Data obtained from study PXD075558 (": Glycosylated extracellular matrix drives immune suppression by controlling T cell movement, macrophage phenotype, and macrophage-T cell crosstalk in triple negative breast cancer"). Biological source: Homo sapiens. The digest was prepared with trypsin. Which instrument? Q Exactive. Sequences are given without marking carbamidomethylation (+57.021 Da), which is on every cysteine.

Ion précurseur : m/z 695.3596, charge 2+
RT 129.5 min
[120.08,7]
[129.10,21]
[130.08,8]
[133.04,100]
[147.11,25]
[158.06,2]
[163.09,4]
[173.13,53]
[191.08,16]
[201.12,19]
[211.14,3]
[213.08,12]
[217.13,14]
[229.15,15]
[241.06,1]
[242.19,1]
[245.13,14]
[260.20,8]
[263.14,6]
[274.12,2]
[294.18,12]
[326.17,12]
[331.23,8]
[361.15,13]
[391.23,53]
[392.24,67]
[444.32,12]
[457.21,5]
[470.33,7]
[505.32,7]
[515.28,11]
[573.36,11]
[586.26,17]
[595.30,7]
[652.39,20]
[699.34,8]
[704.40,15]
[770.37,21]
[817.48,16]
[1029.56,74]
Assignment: SLCPDLMEIALK, probability 99%
Formula: C60H104N14O19S2
Calculated monoisotopic mass: 1388.7044 Da
Error: +0.2 ppm
Intensity explained: 61%
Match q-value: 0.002
Protein match: Nucleolar protein 11 (NOL11, Q9H8H0)
Species: Homo sapiens
Specificity: one end was not made by the enzyme
Order taken from the database: S1-L2, P4-D5
Assigned peaks: y1-H2O 129.10, y1-NH3 130.08, C(cam) immonium 133.04, y1 147.11, a2 173.13, b2 201.12, y2 260.20, internal PDL 326.17, y3 331.23, b3 361.15, y4 444.32, internal PDLM 457.21, y9^2+ 515.28, y5 573.36, internal PDLME 586.26, y10^2+ 595.30, internal PDLMEI 699.34, y6 704.40, y7 817.48, y9 1029.56